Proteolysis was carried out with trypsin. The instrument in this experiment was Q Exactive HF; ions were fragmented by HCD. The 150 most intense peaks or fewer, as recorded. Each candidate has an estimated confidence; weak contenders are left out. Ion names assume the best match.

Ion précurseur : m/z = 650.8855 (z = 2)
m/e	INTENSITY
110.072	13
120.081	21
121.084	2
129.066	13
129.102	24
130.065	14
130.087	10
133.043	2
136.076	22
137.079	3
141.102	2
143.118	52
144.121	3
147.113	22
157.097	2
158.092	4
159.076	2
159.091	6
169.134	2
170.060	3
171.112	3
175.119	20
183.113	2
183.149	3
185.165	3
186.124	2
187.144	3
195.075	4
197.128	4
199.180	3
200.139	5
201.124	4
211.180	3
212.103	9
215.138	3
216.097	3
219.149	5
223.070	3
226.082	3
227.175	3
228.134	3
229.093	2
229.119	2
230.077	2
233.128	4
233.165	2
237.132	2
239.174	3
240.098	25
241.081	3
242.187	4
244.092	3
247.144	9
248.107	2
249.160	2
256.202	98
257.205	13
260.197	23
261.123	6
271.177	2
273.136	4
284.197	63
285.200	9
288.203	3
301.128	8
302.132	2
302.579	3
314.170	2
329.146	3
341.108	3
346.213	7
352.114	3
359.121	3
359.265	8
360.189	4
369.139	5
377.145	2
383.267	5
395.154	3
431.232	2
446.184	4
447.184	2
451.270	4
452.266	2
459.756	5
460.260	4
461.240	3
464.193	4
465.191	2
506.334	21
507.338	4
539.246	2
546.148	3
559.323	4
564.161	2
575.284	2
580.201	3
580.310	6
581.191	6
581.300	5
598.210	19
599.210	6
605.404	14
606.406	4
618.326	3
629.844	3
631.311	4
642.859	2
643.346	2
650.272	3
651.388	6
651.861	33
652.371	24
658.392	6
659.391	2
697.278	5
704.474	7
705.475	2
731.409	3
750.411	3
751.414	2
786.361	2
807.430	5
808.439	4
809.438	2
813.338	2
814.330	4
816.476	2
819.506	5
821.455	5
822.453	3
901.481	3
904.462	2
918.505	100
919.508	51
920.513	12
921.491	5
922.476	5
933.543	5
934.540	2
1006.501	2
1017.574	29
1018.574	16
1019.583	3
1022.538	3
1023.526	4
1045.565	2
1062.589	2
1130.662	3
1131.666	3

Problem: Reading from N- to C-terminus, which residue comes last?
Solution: Arginine, R.

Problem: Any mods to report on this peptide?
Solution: Yes (carbamidomethylation on the N-terminus).

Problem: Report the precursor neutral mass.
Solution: 1299.756 Da, the result of (m/z minus 1.00728) times 2.

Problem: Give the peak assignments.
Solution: y1 (175.119), y2 (288.203), y5 (559.323), y6 (658.392), y7 (821.455), y8 (918.505), y8 2+ (459.756), y9 (1017.574), y10 (1130.662), b1 (171.112), b2 (284.197), b3 (383.267), y1-NH3 (158.092), y2-NH3 (271.177), y8-NH3 (901.481), a1 (143.118), a2 (256.202), internal-VP-CO (169.134), internal-VP (197.128), internal-PY-CO (233.128), internal-PY (261.123), internal-EAI (314.170), internal-VPY (360.189), internal-PYVA (431.232), internal-PYVAEA (631.311), immonium Y (136.076), immonium Y iso1 (137.079), a1 iso1 (144.121), a2 iso1 (257.205), b2 iso1 (285.200), y8 2+ iso1 (460.260), y6 iso1 (659.391), y7 iso1 (822.453), y8 iso1 (919.508), y8 iso2 (920.513), y9 iso1 (1018.574), y9 iso2 (1019.583), y10 iso1 (1131.666)

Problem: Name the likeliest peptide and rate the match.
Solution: {"(cam)-LLVPYVAEAIR": "85%"}

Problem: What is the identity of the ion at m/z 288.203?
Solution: The signal at m/z 288.203 corresponds to y2, namely the last 2 residues (IR), charge 1+.

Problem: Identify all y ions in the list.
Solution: y1, y2, y5, y6, y7, y8, y9 and y10.